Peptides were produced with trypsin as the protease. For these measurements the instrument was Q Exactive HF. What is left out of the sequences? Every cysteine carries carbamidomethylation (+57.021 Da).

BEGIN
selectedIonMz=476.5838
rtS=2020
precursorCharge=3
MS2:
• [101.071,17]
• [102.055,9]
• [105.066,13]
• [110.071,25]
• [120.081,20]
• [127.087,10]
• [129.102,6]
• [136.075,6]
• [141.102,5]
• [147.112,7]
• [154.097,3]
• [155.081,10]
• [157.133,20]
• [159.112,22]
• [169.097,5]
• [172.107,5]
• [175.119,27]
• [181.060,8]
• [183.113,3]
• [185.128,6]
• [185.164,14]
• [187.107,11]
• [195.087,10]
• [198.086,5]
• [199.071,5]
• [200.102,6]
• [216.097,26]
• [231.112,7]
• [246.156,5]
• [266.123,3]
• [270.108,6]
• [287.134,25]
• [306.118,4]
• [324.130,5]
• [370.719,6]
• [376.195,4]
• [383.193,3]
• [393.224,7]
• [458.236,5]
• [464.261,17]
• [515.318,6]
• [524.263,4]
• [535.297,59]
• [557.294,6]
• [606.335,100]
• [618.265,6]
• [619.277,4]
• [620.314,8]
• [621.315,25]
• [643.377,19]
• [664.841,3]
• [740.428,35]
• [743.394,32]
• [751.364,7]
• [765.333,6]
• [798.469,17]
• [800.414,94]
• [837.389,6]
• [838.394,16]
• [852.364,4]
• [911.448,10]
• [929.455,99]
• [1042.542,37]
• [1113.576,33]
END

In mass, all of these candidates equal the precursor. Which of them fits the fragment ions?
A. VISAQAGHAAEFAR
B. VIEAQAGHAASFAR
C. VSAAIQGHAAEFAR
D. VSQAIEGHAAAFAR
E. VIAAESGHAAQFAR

Answer D: VSQAIEGHAAAFAR.

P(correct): 99%
Fragment assignments:
- 175.119: y1
- 246.156: y2
- 393.224: y3
- 464.261: y4
- 535.297: y5
- 606.335: y6
- 743.394: y7
- 800.414: y8
- 929.455: y9
- 1042.542: y10
- 1113.576: y11
- 557.294: y11^2
- 664.841: y13^2
- 187.107: b2
- 376.195: y3-17
- 911.448: y9-18
- 169.097: b2-18
- 159.112: a2
- 157.133: AI-28 internal
- 172.107: QA-28 internal
- 185.128: AI internal
- 195.087: GH internal
- 198.086: SQ-18 internal
- 200.102: QA internal
- 216.097: SQ internal
- 266.123: GHA internal
- 287.134: SQA internal
- 306.118: EGH-18 internal
- 324.130: EGH internal
- 101.071: imm Q
- 102.055: imm E
- 110.071: imm H
- 120.081: imm F